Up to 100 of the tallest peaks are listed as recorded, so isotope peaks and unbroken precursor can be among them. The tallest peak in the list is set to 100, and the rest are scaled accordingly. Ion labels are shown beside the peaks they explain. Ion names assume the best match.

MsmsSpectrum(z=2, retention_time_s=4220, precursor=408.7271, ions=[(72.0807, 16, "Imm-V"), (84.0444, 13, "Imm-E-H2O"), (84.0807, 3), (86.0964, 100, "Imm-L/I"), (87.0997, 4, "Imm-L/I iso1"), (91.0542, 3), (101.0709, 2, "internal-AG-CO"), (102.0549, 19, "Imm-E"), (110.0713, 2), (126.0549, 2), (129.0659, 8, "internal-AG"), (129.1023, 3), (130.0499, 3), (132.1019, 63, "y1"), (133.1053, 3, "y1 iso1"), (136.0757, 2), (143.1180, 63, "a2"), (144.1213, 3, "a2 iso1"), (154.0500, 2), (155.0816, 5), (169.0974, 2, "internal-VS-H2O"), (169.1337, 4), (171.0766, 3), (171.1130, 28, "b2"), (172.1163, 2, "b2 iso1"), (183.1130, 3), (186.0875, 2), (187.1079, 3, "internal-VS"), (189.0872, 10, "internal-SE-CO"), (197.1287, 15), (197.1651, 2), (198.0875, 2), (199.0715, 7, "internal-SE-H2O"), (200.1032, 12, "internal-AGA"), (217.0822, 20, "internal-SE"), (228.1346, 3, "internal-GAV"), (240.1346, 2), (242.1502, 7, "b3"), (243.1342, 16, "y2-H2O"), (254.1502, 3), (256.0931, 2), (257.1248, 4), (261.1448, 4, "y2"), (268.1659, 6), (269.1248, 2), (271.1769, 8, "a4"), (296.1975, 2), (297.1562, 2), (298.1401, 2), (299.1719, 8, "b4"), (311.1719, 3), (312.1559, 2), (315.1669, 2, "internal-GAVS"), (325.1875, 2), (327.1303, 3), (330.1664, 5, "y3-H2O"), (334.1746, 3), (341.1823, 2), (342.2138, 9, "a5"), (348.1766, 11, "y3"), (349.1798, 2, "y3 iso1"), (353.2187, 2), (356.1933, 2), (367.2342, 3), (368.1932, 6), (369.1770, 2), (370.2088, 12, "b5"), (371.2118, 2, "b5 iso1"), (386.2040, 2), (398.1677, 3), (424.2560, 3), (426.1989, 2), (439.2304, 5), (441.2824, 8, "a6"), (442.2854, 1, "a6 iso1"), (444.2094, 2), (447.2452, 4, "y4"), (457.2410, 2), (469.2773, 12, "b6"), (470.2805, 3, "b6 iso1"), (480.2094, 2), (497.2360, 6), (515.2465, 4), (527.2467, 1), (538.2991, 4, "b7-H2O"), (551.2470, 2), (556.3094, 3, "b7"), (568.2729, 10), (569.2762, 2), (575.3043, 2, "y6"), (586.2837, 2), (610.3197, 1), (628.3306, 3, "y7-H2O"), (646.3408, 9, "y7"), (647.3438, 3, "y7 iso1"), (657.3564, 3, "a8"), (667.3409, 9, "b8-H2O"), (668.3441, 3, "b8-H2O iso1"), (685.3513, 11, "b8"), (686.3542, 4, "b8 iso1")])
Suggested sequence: GLAGAVSEL
Estimated probability: 0.99
Mods: none
Elemental formula: C35H61N9O13
Matched intensity: 77%
Backbone bonds with an ion: 7 of 8
Neutral mass: 815.440 Da
Residues whose order the peaks leave open: G1-L2

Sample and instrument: Sample organism: Homo sapiens. The sample: run type: fraction series; strain: SK-N-MC expressing HLA-A*02:01; material: cells; health: Ewing sarcoma; treatment: interferon gamma; dose: 100 IU/mL; time: 24 h; extract: HLA class I peptides (bb7.2 immunoprecipitation); fraction: 10. Peptides analyzed as is, no protease digest. The measurements used Orbitrap Fusion as the mass spectrometer and HCD for fragmentation.